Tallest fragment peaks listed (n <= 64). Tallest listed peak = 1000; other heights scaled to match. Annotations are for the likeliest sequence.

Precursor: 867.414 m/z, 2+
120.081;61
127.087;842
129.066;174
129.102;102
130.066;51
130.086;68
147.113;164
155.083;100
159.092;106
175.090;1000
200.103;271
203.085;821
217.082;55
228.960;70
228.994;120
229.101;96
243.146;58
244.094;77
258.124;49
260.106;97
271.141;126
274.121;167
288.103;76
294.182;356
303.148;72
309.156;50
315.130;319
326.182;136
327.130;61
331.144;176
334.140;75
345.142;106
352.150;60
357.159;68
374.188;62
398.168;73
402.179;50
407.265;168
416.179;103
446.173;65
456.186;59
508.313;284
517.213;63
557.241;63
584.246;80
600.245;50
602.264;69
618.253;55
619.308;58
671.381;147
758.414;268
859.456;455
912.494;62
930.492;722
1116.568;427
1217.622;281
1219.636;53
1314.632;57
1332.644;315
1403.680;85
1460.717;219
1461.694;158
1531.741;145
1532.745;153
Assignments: a2+ = 175.090; b2+ = 203.085; y8+ = 930.492; y7+ = 859.456; y9+ = 1116.568; y2+ = 294.182; internal AGAD = 315.130; y11+ = 1332.644; y4+ = 508.313; y10+ = 1217.622; internal AGA = 200.103; y6+ = 758.414; y13+ = 1460.717; b4+ = 331.144; internal AG = 129.066; y3+ = 407.265; b3+ = 274.121; y1+ = 147.113; y14+ isotope = 1532.745; y5+ = 671.381; y14+ = 1531.741; immonium W = 159.092; internal GADT = 345.142; y1-H2O+ = 129.102; internal MAG = 260.106; y12+ = 1403.680; internal GAD = 244.094; internal TSY-H2O = 334.140; a4+ = 303.148; y1-NH3+ = 130.086; b6+ = 517.213; y8-H2O+ = 912.494; a5+ = 374.188; immonium F = 120.081; internal TSY = 352.150; y11-H2O+ = 1314.632; b7+ = 618.253; internal DT = 217.082; b5+ = 402.179; b7-H2O+ = 600.245; internal WA = 258.124
Interpretation: AMAGADTWATSYTLFK, secure, 99%
Mods: none
Molecular formula: C79H116N18O24S
Theoretical neutral mass: 1732.8131 Da
Cleavages seen: 14 of 15
Measured neutral mass: 1732.813 Da
Order taken from the database: A1-M2

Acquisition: The sample: organism: Metallosphaera javensis; material: whole cells; treatment: none (host monoculture). enzyme=trypsin. Acquired on Orbitrap Exploris 480 with HCD.